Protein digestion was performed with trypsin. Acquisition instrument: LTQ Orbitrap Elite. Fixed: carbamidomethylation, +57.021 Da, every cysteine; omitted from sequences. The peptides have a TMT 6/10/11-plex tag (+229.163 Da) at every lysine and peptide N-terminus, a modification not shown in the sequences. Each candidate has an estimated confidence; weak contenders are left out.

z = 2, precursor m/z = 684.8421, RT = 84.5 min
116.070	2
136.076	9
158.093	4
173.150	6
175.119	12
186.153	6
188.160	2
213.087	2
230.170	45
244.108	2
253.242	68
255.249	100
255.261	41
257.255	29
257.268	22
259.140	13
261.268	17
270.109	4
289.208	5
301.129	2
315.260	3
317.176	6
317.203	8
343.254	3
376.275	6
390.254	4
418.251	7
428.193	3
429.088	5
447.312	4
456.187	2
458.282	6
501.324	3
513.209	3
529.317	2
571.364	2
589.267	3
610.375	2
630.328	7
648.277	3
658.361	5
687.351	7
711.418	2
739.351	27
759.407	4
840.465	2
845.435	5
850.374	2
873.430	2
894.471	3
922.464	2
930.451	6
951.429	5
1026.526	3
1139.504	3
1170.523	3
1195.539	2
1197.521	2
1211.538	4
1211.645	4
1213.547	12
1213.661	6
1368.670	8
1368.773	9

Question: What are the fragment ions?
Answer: 136.076 (imm Y) | 158.093 (y1-17) | 175.119 (y1) | 230.170 (whole tag) | 259.140 (y2-17) | 289.208 (a1) | 317.203 (b1) | 390.254 (a2) | 418.251 (b2) | 630.328 (b4) | 687.351 (b5) | 739.351 (y6) | 845.435 (a6) | 873.430 (b6) | 930.451 (b7) | 951.429 (y8) | 1368.670 (p)

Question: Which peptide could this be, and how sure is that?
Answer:
- STPDGWGYTR: confident

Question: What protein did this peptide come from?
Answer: Betaine-homocysteine methyltransferase (A0A3Q2E172), residues 373 to 382; number of other genes with the same peptide: 1.